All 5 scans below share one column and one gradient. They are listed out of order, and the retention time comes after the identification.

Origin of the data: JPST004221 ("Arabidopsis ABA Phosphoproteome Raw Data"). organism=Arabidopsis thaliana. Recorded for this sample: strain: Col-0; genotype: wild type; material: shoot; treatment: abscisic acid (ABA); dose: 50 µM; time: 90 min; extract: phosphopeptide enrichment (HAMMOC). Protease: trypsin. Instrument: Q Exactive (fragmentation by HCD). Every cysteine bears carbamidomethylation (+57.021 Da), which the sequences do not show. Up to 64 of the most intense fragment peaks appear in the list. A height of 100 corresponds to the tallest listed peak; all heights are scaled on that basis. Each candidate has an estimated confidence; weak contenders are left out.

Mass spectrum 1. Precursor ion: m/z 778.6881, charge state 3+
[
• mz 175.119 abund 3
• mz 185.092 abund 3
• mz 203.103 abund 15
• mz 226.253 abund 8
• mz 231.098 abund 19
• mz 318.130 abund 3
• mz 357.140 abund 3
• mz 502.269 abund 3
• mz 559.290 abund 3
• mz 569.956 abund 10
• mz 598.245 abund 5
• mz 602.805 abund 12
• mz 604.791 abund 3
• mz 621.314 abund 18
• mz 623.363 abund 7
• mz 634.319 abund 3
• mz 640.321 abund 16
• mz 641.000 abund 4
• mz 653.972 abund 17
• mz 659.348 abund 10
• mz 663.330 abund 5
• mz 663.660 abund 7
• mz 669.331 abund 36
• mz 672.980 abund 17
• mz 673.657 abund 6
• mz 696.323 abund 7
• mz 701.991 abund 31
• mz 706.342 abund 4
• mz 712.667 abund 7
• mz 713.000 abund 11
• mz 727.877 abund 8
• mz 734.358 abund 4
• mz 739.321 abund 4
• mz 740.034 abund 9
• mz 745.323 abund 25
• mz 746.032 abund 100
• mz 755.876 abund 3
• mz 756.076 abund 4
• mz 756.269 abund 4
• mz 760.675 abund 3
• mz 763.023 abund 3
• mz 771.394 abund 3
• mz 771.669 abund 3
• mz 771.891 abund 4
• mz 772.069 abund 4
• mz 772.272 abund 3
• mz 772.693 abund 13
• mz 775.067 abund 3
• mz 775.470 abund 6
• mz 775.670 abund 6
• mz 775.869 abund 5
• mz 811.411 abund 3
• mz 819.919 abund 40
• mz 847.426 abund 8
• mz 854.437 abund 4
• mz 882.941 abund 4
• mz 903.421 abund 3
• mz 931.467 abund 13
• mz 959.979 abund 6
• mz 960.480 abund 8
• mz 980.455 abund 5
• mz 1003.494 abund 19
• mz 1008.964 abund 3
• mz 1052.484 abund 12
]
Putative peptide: TESGPGS(ph)PSHLSNRPSSGGSVTR
Probability correct: 99%
Explained peaks: 175.119 (y1) | 185.092 (int PS) | 203.103 (a2) | 231.098 (b2) | 318.130 (b3) | 357.140 (b4-H2O) | 502.269 (y10^2+) | 559.290 (y11^2+) | 598.245 (b7-H3PO4) | 602.805 (y12^2+) | 659.348 (y13^2+) | 672.980 (y20^3+) | 701.991 (y21^3+) | 727.877 (y14^2+) | 746.032 (precursor-H3PO4^3+) | 771.394 (y15^2+) | 771.891 (y15^2+ isotope) | 811.411 (y16-NH3^2+) | 819.919 (y16^2+) | 847.426 (y9) | 854.437 (y17-H3PO4^2+) | 882.941 (y18-H3PO4^2+) | 903.421 (y17^2+) | 931.467 (y19-H3PO4^2+) | 959.979 (y20-H3PO4^2+) | 960.480 (y20-H3PO4^2+ isotope) | 980.455 (y19^2+) | 1003.494 (y21-H3PO4^2+) | 1008.964 (y20^2+) | 1052.484 (y21^2+)
tR = 28.9 min

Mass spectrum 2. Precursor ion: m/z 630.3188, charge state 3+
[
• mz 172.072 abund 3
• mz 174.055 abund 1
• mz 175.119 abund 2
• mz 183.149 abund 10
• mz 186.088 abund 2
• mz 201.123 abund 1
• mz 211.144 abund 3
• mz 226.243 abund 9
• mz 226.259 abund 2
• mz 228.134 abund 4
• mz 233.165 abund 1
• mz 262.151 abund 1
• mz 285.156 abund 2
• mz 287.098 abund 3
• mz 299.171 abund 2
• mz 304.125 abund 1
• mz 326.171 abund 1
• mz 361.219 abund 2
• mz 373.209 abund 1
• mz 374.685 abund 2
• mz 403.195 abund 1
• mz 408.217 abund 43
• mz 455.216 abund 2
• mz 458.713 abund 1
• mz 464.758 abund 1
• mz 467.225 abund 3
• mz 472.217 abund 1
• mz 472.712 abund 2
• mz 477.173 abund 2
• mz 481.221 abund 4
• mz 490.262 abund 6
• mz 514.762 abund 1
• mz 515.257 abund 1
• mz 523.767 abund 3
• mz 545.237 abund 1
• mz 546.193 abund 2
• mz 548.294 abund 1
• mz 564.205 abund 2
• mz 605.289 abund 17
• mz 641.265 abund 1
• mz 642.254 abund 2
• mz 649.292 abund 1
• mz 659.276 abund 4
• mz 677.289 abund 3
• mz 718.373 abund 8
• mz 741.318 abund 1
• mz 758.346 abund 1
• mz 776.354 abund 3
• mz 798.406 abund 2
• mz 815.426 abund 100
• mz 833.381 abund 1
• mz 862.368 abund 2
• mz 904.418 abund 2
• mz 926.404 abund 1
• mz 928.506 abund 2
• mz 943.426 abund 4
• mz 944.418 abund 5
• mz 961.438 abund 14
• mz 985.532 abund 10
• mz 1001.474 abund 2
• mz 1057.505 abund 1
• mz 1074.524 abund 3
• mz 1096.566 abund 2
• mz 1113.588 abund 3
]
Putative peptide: NGDW(kyn)SIVQGLPIDEVSR
Probability correct: 90%
Explained peaks: 172.072 (b2) | 175.119 (y1) | 183.149 (int LP-CO) | 186.088 (int QG) | 201.123 (int SI) | 211.144 (int LP) | 228.134 (int VQ) | 262.151 (y2) | 285.156 (int VQG) | 287.098 (b3) | 299.171 (int QGL) | 326.171 (int PID) | 361.219 (y3) | 408.217 (y7^2+) | 455.216 (int PIDE) | 464.758 (y8^2+) | 477.173 (b4) | 490.262 (y4) | 546.193 (b5-H2O) | 548.294 (y10-H2O^2+) | 564.205 (b5) | 605.289 (y5) | 649.292 (a6) | 659.276 (b6-H2O) | 677.289 (b6) | 718.373 (y6) | 758.346 (b7-H2O) | 776.354 (b7) | 798.406 (y7-NH3) | 815.426 (y7) | 904.418 (b8) | 928.506 (y8) | 943.426 (b9-H2O) | 944.418 (b9-NH3) | 961.438 (b9) | 985.532 (y9) | 1057.505 (b10-NH3) | 1074.524 (b10) | 1096.566 (y10-NH3) | 1113.588 (y10)
tR = 102.5 min

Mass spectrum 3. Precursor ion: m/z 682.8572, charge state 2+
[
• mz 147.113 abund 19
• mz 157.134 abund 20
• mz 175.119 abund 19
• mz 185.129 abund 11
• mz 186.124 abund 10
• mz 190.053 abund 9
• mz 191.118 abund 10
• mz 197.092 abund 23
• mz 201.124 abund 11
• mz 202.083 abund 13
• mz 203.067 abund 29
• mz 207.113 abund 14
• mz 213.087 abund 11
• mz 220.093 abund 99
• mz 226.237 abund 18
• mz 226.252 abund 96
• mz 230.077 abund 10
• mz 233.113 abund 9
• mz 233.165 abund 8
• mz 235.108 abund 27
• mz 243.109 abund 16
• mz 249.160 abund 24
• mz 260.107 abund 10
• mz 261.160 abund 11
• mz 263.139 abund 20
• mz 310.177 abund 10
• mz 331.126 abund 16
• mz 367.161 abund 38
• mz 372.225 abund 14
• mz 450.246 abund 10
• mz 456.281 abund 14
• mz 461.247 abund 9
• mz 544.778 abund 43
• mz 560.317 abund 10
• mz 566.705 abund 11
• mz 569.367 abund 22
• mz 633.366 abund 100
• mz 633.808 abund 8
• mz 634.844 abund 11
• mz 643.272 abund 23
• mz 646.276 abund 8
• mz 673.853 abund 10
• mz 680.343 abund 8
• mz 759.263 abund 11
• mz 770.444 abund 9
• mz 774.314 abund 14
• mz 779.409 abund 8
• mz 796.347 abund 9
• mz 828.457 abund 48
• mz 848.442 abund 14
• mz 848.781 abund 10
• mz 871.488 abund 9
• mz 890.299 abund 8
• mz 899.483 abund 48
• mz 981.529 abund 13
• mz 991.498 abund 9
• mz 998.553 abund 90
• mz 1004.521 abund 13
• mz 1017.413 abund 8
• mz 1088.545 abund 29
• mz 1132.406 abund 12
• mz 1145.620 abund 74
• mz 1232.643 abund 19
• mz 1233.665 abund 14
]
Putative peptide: KLDVISNEVFSN
Probability correct: 99%
Explained peaks: 202.083 (y2-H2O) | 203.067 (y2-NH3) | 220.093 (y2) | 331.126 (int SNE) | 367.161 (y3) | 450.246 (b8^2+) | 456.281 (b4) | 569.367 (b5) | 673.853 (precursor-H2O^2+) | 770.444 (b7) | 796.347 (y7) | 871.488 (a8) | 899.483 (b8) | 981.529 (b9-NH3) | 998.553 (b9) | 1145.620 (b10) | 1232.643 (b11)
tR = 76.5 min

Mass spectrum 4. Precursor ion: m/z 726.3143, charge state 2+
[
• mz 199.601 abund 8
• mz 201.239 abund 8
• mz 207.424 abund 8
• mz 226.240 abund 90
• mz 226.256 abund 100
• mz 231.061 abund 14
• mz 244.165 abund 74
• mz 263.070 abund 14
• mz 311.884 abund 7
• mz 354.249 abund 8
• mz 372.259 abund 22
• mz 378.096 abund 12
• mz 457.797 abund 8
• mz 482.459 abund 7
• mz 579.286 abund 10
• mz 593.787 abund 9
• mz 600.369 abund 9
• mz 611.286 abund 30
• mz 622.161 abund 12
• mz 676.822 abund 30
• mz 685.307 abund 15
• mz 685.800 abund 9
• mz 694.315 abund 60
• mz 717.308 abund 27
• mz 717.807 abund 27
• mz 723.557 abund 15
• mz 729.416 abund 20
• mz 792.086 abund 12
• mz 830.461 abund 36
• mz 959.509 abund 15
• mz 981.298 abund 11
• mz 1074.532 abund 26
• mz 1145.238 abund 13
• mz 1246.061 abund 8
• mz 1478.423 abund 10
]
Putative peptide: DDM(ox)DETEEVKPK
Probability correct: 99%
Explained peaks: 231.061 (b2) | 244.165 (y2) | 263.070 (int DM(ox)) | 354.249 (y3-H2O) | 372.259 (y3) | 378.096 (b3) | 579.286 (y10-CH4SO^2+) | 600.369 (y5) | 611.286 (y10^2+) | 622.161 (b5) | 694.315 (precursor-CH4SO^2+) | 717.308 (precursor-H2O^2+) | 717.807 (precursor-NH3^2+) | 729.416 (y6) | 830.461 (y7) | 959.509 (y8) | 981.298 (b8) | 1074.532 (y9)
tR = 21.3 min

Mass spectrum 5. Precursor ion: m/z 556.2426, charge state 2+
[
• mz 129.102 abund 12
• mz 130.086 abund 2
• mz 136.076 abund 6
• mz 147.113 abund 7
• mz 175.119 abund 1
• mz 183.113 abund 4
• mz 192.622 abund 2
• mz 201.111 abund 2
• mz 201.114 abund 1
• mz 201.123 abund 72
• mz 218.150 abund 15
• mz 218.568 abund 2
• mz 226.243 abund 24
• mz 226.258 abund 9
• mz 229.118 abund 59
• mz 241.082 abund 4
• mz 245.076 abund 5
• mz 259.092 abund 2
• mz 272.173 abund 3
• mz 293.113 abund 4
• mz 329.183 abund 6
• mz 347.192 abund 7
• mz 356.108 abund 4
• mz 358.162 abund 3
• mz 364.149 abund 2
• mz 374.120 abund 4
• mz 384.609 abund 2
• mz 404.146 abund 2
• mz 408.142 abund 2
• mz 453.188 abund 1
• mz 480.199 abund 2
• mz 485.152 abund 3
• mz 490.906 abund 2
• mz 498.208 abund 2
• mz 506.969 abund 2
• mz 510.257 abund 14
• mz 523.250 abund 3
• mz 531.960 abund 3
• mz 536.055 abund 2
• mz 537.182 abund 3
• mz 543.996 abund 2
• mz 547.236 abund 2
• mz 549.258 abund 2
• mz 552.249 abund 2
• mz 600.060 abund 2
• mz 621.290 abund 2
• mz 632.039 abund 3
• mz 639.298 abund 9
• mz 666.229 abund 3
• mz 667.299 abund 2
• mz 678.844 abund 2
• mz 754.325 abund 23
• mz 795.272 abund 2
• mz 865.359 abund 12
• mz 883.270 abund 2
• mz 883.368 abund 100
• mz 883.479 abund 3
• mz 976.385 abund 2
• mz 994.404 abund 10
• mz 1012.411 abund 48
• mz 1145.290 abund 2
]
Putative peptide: VEEDEYEAK
Probability correct: 99%
Explained peaks: 129.102 (y1-H2O) | 130.086 (y1-NH3) | 136.076 (imm(Y)) | 147.113 (y1) | 201.123 (a2) | 218.150 (y2) | 229.118 (b2) | 241.082 (int EE-H2O) | 245.076 (int ED) | 259.092 (int EE) | 293.113 (int EY) | 329.183 (y3-H2O) | 347.192 (y3) | 356.108 (int EED-H2O) | 358.162 (b3) | 364.149 (int YEA) | 374.120 (int EED) | 408.142 (int DEY) | 510.257 (y4) | 537.182 (int EDEY) | 547.236 (precursor-H2O^2+) | 621.290 (y5-H2O) | 639.298 (y5) | 754.325 (y6) | 865.359 (y7-H2O) | 883.368 (y7) | 994.404 (y8-H2O) | 1012.411 (y8)
tR = 21.0 min